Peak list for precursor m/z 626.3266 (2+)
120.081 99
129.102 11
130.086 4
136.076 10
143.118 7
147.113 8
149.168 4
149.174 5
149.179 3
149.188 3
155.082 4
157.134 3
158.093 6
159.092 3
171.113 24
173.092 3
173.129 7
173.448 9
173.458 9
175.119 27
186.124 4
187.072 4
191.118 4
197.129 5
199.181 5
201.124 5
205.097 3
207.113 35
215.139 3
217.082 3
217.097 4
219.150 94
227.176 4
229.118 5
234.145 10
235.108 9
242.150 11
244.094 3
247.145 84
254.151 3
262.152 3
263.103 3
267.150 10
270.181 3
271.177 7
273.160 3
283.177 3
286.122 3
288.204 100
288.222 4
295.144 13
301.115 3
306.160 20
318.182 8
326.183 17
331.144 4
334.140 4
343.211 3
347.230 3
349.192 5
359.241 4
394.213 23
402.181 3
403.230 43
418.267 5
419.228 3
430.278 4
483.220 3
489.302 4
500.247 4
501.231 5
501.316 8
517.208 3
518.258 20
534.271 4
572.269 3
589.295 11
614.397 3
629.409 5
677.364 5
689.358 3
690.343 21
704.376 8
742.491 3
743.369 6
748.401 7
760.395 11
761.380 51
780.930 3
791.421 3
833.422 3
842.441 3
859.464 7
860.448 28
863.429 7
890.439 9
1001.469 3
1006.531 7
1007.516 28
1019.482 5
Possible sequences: {"IGAFDAGMAALSK": 0.99}
Theoretical neutral mass: 1250.6329 Da; Intensity explained: 18%; Backbone bonds with an ion: 10 of 12; Organism: Fusobacterium nucleatum; Neutral mass: 1250.639 Da; Order not fixed by the main ion series: I1-G2, G7-M8
Peak identities: 147.11 (y1), 234.15 (y2), 347.23 (y3), 418.27 (y4), 489.30 (y5), 677.36 (y7), 748.40 (y8), 863.43 (y9), 171.11 (b2), 242.15 (b3), 129.10 (y1-H2O), 130.09 (y1-NH3), 143.12 (a2), 120.08 (immonium F)
Apparently also in the isolation window: VFFVATANDLR (2+, m/z 626.84): 175.12 (y1), 247.15 (b2), 288.20 (y2), 394.21 (b3), 403.23 (y3), 689.36 (y6), 760.40 (y7), 859.46 (y8), 1006.53 (y9)

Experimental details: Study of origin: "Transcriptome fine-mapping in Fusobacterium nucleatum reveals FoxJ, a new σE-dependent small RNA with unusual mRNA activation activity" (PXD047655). The specimen is from Fusobacterium nucleatum subsp. nucleatum ATCC 23726. Recorded for this sample: strain: ATCC 23726; material: cells; genome: NZ_CP028109.1. The proteins had been digested by trypsin. MS2 spectra: HCD, acquired on Orbitrap Fusion.